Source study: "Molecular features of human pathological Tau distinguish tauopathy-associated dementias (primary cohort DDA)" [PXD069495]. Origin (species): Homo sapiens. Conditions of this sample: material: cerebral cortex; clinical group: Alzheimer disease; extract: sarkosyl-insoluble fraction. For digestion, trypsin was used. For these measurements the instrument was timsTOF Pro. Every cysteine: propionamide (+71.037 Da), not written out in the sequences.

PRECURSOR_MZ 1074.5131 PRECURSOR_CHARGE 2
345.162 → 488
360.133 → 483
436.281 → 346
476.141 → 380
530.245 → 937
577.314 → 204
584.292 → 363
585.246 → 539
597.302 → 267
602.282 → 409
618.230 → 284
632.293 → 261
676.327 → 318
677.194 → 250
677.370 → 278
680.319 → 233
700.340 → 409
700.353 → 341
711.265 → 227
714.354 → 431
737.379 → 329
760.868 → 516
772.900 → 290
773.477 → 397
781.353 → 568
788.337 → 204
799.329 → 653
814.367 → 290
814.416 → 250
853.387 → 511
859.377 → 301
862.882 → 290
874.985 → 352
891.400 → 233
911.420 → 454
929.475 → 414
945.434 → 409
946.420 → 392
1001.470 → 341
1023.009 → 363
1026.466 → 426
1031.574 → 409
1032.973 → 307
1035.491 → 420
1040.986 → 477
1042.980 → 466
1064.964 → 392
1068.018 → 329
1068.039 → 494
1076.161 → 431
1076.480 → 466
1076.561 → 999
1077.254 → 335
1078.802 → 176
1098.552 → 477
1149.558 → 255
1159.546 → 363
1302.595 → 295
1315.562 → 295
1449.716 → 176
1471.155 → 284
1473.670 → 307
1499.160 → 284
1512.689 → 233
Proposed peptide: AGCQVVAPSDMMDGRVEAIK, probability 0.90
PTMs: only the fixed ones; Molecular formula: C88H150N26O30S3; Calculated monoisotopic mass: 2147.0173 Da; Precursor mass error: -2.6 ppm; Protein match: Delta-aminolevulinic acid dehydratase (ALAD, P13716); Species: Homo sapiens; Order taken from the database: A1-V5, V6-A7, S9-D10, M11-I19
What each peak is:
345.162 → 488 ?
360.133 → 483 ?
436.281 → 346 ?
476.141 → 380 ?
530.245 → 937 b5
577.314 → 204 ?
584.292 → 363 ?
585.246 → 539 ?
597.302 → 267 ?
602.282 → 409 ?
618.230 → 284 ?
632.293 → 261 ?
676.327 → 318 y12++
677.194 → 250 ?
677.370 → 278 ?
680.319 → 233 ?
700.340 → 409 b7
700.353 → 341 ?
711.265 → 227 ?
714.354 → 431 ?
737.379 → 329 ?
760.868 → 516 ?
772.900 → 290 ?
773.477 → 397 ?
781.353 → 568 ?
788.337 → 204 ?
799.329 → 653 ?
814.367 → 290 ?
814.416 → 250 ?
853.387 → 511 ?
859.377 → 301 ?
862.882 → 290 ?
874.985 → 352 ?
891.400 → 233 ?
911.420 → 454 ?
929.475 → 414 ?
945.434 → 409 ?
946.420 → 392 ?
1001.470 → 341 b19++
1023.009 → 363 ?
1026.466 → 426 ?
1031.574 → 409 ?
1032.973 → 307 ?
1035.491 → 420 ?
1040.986 → 477 ?
1042.980 → 466 ?
1064.964 → 392 ?
1068.018 → 329 ?
1068.039 → 494 ?
1076.161 → 431 ?
1076.480 → 466 ?
1076.561 → 999 ?
1077.254 → 335 ?
1078.802 → 176 ?
1098.552 → 477 ?
1149.558 → 255 y10
1159.546 → 363 ?
1302.595 → 295 ?
1315.562 → 295 ?
1449.716 → 176 ?
1471.155 → 284 ?
1473.670 → 307 ?
1499.160 → 284 ?
1512.689 → 233 ?